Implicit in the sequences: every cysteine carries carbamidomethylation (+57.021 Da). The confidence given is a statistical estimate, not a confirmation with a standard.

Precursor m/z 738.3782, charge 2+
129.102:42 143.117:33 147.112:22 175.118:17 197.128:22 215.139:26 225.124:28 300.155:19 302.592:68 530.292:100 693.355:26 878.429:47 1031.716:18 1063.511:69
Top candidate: ELGIGQGQYPASQK (confidence 90%)
Modified residues: none | Calculated monoisotopic mass: 1474.7416 Da | Matched intensity: 70% | Backbone bonds with an ion: 6 of 13 | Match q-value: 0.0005 | From protein: Uncharacterized protein (ASPBRDRAFT_41242, A0A1L9UPA3) | Taxon: Aspergillus brasiliensis | Precursor neutral mass: 1474.742 Da | Residues the ladder does not order: E1-G3, G5-Q6, G7-Q8, P10-Q13
Marked peaks: y1-H2O = 129.102; y1 = 147.112; a2 = 215.139; b2-H2O = 225.124; b3 = 300.155; y5 = 530.292; y6 = 693.355; y8 = 878.429; y10 = 1063.511

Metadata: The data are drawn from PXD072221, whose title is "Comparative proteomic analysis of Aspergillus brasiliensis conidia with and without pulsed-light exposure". The sample was prepared from Aspergillus brasiliensis CBS 101740. Digested with trypsin. For these measurements the instrument was Q Exactive HF.